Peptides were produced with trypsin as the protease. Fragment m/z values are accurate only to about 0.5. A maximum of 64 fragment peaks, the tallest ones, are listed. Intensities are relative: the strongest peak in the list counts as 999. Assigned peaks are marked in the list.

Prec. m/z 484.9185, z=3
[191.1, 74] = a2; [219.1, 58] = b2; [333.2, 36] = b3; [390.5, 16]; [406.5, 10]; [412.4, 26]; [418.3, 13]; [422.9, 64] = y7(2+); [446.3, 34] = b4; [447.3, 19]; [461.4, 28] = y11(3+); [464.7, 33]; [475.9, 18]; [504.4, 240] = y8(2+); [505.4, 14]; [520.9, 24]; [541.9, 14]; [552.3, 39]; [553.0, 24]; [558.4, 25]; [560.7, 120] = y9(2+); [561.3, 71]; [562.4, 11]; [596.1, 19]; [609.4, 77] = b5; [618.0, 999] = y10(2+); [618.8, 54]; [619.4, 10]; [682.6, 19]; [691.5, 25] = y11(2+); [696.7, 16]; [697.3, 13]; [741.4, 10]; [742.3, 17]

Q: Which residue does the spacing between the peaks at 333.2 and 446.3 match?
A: Spacing 113.1 -> leucine or isoleucine (L/I), residue mass 113.1.

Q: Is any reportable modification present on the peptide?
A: Yes (carbamidomethylation on C11).

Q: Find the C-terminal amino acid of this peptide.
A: K (lysine).

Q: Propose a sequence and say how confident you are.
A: AFNLYANVRPC[Carbamidomethyl]K
Match confidence: firm, 99%
Also possible: -

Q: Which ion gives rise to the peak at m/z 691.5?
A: m/z 691.5 = y11(2+); the last 11 residues (FNLYANVRPCK), charge 2+.

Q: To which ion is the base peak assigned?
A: m/z 618.0 is labelled y10(2+), which refers to the last 10 residues (NLYANVRPCK), charge 2+.

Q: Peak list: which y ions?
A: y7, y8, y9, y10 and y11.

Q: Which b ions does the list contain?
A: b2, b3, b4 and b5.